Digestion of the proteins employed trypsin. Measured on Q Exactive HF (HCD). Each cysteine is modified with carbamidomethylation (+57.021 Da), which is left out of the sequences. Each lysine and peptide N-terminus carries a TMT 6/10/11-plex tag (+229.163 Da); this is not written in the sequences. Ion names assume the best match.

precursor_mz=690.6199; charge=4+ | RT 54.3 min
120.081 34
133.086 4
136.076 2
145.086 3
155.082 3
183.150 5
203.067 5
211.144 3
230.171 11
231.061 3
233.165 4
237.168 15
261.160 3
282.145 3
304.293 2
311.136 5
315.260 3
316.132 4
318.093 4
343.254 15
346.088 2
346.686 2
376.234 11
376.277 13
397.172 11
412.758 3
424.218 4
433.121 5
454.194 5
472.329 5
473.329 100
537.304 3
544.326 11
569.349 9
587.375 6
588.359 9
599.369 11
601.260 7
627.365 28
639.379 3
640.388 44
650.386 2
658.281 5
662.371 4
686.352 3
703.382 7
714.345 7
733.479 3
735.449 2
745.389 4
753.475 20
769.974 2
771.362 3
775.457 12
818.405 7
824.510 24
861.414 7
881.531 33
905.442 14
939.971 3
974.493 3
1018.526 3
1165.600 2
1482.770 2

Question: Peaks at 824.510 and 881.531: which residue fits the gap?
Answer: Difference 57.021, in line with glycine (G) (residue mass 57.021).

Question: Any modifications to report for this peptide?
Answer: None.

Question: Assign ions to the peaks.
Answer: y1 +K at 376.277, y2 +P at 473.329, y2++ at 237.168, y3 +D at 588.359, y4 +D at 703.382, y5 +D at 818.405, y6 +S at 905.442, y7 +L at 1018.526, y8 +F at 1165.600, y11 +FGL at 1482.770, y15++ at 939.971, b1 +I at 343.254, b3 +PE at 569.349, b4 +A at 640.388, b5 +L at 753.475, b6 +A at 824.510, b7 +G at 881.531, a1 at 315.260, int. GP at 155.082, int. SD at 203.067, int. DD at 231.061, int. LF-CO at 233.165, int. LF at 261.160, int. PPS at 282.145, int. SDD at 318.093, int. DDD at 346.088, int. PPSD at 397.172, int. SDDD at 433.121, int. PPSDFG at 601.260, Imm-F at 120.081, cleaved tag at 230.171

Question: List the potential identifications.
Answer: {"IPEALAGPPSDFGLFLSDDDPK": "secure, 99%"}